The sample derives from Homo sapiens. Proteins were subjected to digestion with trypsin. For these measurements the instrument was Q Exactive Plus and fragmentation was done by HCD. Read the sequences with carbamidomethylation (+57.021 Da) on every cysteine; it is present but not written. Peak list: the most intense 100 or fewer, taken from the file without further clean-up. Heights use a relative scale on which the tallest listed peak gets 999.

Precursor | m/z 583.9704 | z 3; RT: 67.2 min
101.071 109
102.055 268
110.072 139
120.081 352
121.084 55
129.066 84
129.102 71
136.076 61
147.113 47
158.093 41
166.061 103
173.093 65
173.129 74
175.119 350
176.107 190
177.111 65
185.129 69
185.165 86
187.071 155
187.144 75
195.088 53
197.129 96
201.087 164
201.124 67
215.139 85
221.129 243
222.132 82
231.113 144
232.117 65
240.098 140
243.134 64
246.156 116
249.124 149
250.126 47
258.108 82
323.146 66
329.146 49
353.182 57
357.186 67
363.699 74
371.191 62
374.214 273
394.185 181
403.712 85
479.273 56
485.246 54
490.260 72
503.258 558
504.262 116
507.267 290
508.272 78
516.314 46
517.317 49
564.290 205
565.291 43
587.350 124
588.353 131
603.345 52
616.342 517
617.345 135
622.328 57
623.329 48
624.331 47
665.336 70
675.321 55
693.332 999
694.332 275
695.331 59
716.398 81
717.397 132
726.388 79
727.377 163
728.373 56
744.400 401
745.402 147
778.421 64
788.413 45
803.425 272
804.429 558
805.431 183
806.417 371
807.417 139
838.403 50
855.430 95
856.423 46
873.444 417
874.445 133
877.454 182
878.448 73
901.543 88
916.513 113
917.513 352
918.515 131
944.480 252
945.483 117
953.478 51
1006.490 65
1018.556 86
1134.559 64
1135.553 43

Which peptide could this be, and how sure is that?
HGQALGELAEQLEQAR
Conf.: 0.99
Alternative assignments: nothing close

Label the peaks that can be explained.
175.119 [y1], 246.156 [y2], 374.214 [y3], 503.258 [y4], 616.342 [y5], 744.400 [y6], 873.444 [y7], 944.480 [y8], 195.088 [b2], 323.146 [b3], 394.185 [b4], 507.267 [b5], 564.290 [b6], 693.332 [b7], 806.417 [b8], 403.712 [b8++], 877.454 [b9], 1006.490 [b10], 1134.559 [b11], 158.093 [y1-NH3], 357.186 [y3-NH3], 485.246 [y4-H2O], 726.388 [y6-H2O], 727.377 [y6-NH3], 363.699 [y6-H2O++], 855.430 [y7-H2O], 856.423 [y7-NH3], 675.321 [b7-H2O], 788.413 [b8-H2O], 479.273 [a5], 665.336 [a7], 778.421 [a8], 173.093 [internal-AE-CO], 185.129 [internal-AL], 187.071 [internal-GE], 201.087 [internal-AE], 215.139 [internal-EL-CO], 240.098 [internal-EQ-H2O], 243.134 [internal-EL], 258.108 [internal-EQ], 329.146 [internal-AEQ], 353.182 [internal-EQL-H2O], 371.191 [internal-EQL], 101.071 [immonium Q], 102.055 [immonium E], 110.072 [immonium H], 504.262 [y4 13C], 508.272 [b5 13C], 565.291 [b6 13C], 617.345 [y5 13C], 694.332 [b7 13C], 695.331 [b7 13C2], 745.402 [y6 13C], 807.417 [b8 13C], 874.445 [y7 13C], 945.483 [y8 13C], 1135.553 [b11 13C]
Probably mixed in: FTISEAVLER, 2+, precursor 582.82. Ions: 249.124 [b2], 516.314 [y4], 587.350 [y5], 716.398 [y6], 803.425 [y7], 916.513 [y8]